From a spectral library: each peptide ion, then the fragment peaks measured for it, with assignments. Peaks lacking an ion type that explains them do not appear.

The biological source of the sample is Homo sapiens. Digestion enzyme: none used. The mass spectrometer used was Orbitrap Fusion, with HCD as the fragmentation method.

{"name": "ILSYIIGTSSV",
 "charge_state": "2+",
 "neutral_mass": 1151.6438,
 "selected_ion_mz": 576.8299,
 "data": [
  {"mz": 86.096, "intensity": 999, "ann": "immonium L/I"},
  {"mz": 118.086, "intensity": 393, "ann": "y1"},
  {"mz": 136.075, "intensity": 426, "ann": "immonium Y"},
  {"mz": 147.076, "intensity": 90, "ann": "int SS-28"},
  {"mz": 175.071, "intensity": 168, "ann": "int SS"},
  {"mz": 187.108, "intensity": 89, "ann": "y2-18"},
  {"mz": 199.180, "intensity": 473, "ann": "a2"},
  {"mz": 205.118, "intensity": 437, "ann": "y2"},
  {"mz": 223.108, "intensity": 160, "ann": "int SY-28"},
  {"mz": 227.175, "intensity": 368, "ann": "b2"},
  {"mz": 251.103, "intensity": 255, "ann": "int SY"},
  {"mz": 292.150, "intensity": 202, "ann": "y3"},
  {"mz": 296.197, "intensity": 197, "ann": "b3-18"},
  {"mz": 314.207, "intensity": 120, "ann": "b3"},
  {"mz": 346.176, "intensity": 185, "ann": "int LSY-18"},
  {"mz": 364.187, "intensity": 327, "ann": "int LSY"},
  {"mz": 432.209, "intensity": 178, "ann": "y5-18"},
  {"mz": 449.276, "intensity": 151, "ann": "a4"},
  {"mz": 450.220, "intensity": 908, "ann": "y5"},
  {"mz": 459.260, "intensity": 243, "ann": "b4-18"},
  {"mz": 477.272, "intensity": 402, "ann": "b4"},
  {"mz": 562.361, "intensity": 100, "ann": "a5"},
  {"mz": 563.305, "intensity": 746, "ann": "y6"},
  {"mz": 567.826, "intensity": 101, "ann": "parent-18^2"},
  {"mz": 572.345, "intensity": 191, "ann": "b5-18"},
  {"mz": 590.355, "intensity": 758, "ann": "b5"},
  {"mz": 685.429, "intensity": 176, "ann": "b6-18"},
  {"mz": 703.439, "intensity": 607, "ann": "b6"},
  {"mz": 926.484, "intensity": 98, "ann": "y9"},
  {"mz": 1017.563, "intensity": 129, "ann": "b10-18"}
]}
How sure: confident, 99%

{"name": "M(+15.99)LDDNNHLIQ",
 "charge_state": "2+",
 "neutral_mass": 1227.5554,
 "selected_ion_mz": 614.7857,
 "data": [
  {"mz": 86.096, "intensity": 243, "ann": "immonium L/I"},
  {"mz": 110.071, "intensity": 625, "ann": "immonium H"},
  {"mz": 130.050, "intensity": 394, "ann": "y1-17"},
  {"mz": 147.076, "intensity": 999, "ann": "y1"},
  {"mz": 197.129, "intensity": 98, "ann": "b2-64"},
  {"mz": 233.132, "intensity": 888, "ann": "a2"},
  {"mz": 251.150, "intensity": 74, "ann": "int HL"},
  {"mz": 252.110, "intensity": 56, "ann": "int NH"},
  {"mz": 260.161, "intensity": 263, "ann": "y2"},
  {"mz": 261.127, "intensity": 224, "ann": "b2"},
  {"mz": 312.156, "intensity": 75, "ann": "b3-64"},
  {"mz": 366.152, "intensity": 57, "ann": "int NNH"},
  {"mz": 376.154, "intensity": 97, "ann": "b3"},
  {"mz": 428.667, "intensity": 212, "ann": "b7^2"},
  {"mz": 481.179, "intensity": 78, "ann": "int DNNH"},
  {"mz": 485.209, "intensity": 190, "ann": "b8^2"},
  {"mz": 491.181, "intensity": 55, "ann": "b4"},
  {"mz": 510.304, "intensity": 68, "ann": "y4"},
  {"mz": 541.751, "intensity": 258, "ann": "b9^2"},
  {"mz": 582.787, "intensity": 301, "ann": "parent-64^2"},
  {"mz": 605.780, "intensity": 155, "ann": "parent-18^2"},
  {"mz": 606.276, "intensity": 238, "ann": "parent-17^2"},
  {"mz": 655.269, "intensity": 125, "ann": "b6-64"},
  {"mz": 702.245, "intensity": 63, "ann": "b6-17"},
  {"mz": 719.271, "intensity": 155, "ann": "b6"},
  {"mz": 738.390, "intensity": 71, "ann": "y6"},
  {"mz": 792.326, "intensity": 111, "ann": "b7-64"},
  {"mz": 828.333, "intensity": 57, "ann": "a7"},
  {"mz": 853.416, "intensity": 162, "ann": "y7"},
  {"mz": 856.325, "intensity": 218, "ann": "b7"},
  {"mz": 905.412, "intensity": 87, "ann": "b8-64"},
  {"mz": 968.443, "intensity": 526, "ann": "y8"},
  {"mz": 1018.495, "intensity": 69, "ann": "b9-64"},
  {"mz": 1081.527, "intensity": 84, "ann": "y9"},
  {"mz": 1082.494, "intensity": 796, "ann": "b9"}
]}
How sure: confident, 99%

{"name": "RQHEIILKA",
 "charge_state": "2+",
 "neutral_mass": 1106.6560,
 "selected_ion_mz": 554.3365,
 "data": [
  {"mz": 84.045, "intensity": 99, "ann": "immonium E-18"},
  {"mz": 84.081, "intensity": 797, "ann": "immonium K-17"},
  {"mz": 86.097, "intensity": 841, "ann": "immonium L/I"},
  {"mz": 102.055, "intensity": 109, "ann": "immonium E"},
  {"mz": 110.072, "intensity": 70, "ann": "immonium H"},
  {"mz": 112.087, "intensity": 43, "ann": "immonium R-17"},
  {"mz": 201.125, "intensity": 98, "ann": "y2-17"},
  {"mz": 218.151, "intensity": 449, "ann": "y2"},
  {"mz": 242.188, "intensity": 218, "ann": "int LK"},
  {"mz": 267.110, "intensity": 45, "ann": "int HE"},
  {"mz": 268.142, "intensity": 50, "ann": "b2-17"},
  {"mz": 276.140, "intensity": 357, "ann": "b4^2"},
  {"mz": 285.168, "intensity": 59, "ann": "b2"},
  {"mz": 331.237, "intensity": 132, "ann": "y3"},
  {"mz": 332.682, "intensity": 385, "ann": "b5^2"},
  {"mz": 389.225, "intensity": 331, "ann": "b6^2"},
  {"mz": 394.233, "intensity": 50, "ann": "a3"},
  {"mz": 405.202, "intensity": 40, "ann": "b3-17"},
  {"mz": 422.229, "intensity": 262, "ann": "b3"},
  {"mz": 444.322, "intensity": 38, "ann": "y4"},
  {"mz": 445.768, "intensity": 136, "ann": "b7^2"},
  {"mz": 509.815, "intensity": 117, "ann": "b8^2"},
  {"mz": 523.277, "intensity": 160, "ann": "a4"},
  {"mz": 534.246, "intensity": 134, "ann": "b4-17"},
  {"mz": 545.334, "intensity": 64, "ann": "parent-18^2"},
  {"mz": 551.273, "intensity": 923, "ann": "b4"},
  {"mz": 636.363, "intensity": 243, "ann": "a5"},
  {"mz": 647.331, "intensity": 111, "ann": "b5-17"},
  {"mz": 664.358, "intensity": 634, "ann": "b5"},
  {"mz": 749.448, "intensity": 569, "ann": "a6"},
  {"mz": 760.415, "intensity": 55, "ann": "b6-17"},
  {"mz": 777.443, "intensity": 922, "ann": "b6"},
  {"mz": 862.532, "intensity": 575, "ann": "a7"},
  {"mz": 873.496, "intensity": 45, "ann": "b7-17"},
  {"mz": 890.527, "intensity": 999, "ann": "b7"}
]}
How sure: confident, 99%